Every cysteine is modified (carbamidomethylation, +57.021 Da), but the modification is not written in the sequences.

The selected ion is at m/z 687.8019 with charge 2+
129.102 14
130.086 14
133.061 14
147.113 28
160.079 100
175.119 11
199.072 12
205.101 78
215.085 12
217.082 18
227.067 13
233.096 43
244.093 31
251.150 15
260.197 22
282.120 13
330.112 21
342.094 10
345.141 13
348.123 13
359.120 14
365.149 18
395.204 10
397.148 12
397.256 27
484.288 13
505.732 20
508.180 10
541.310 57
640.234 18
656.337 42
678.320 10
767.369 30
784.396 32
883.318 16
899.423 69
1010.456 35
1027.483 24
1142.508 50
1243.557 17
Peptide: MTDQDQDGSHIK [confident]
PTMs: none
Calculated monoisotopic mass: 1373.5881 Da
Error: +0.8 ppm
Bond coverage: 11 of 11
Order taken from the database: none
Marked peaks:
147.113	y1
260.197	y2
397.256	y3
484.288	y4
541.310	y5
656.337	y6
784.396	y7
899.423	y8
1027.483	y9
1142.508	y10
1243.557	y11
233.096	b2
348.123	b3
129.102	y1-H2O
130.086	y1-NH3
767.369	y7-NH3
1010.456	y9-NH3
505.732	y9-NH3++
215.085	b2-H2O
330.112	b3-H2O
205.101	a2
199.072	internal-TD-H2O
217.082	internal-TD
244.093	internal-DQ
251.150	internal-HI
282.120	internal-GSH
345.141	internal-TDQ
359.120	internal-DQD
395.204	internal-GSHI
397.148	internal-DGSH

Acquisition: The analysed material came from Homo sapiens. Tandem mass spectra were obtained by HCD.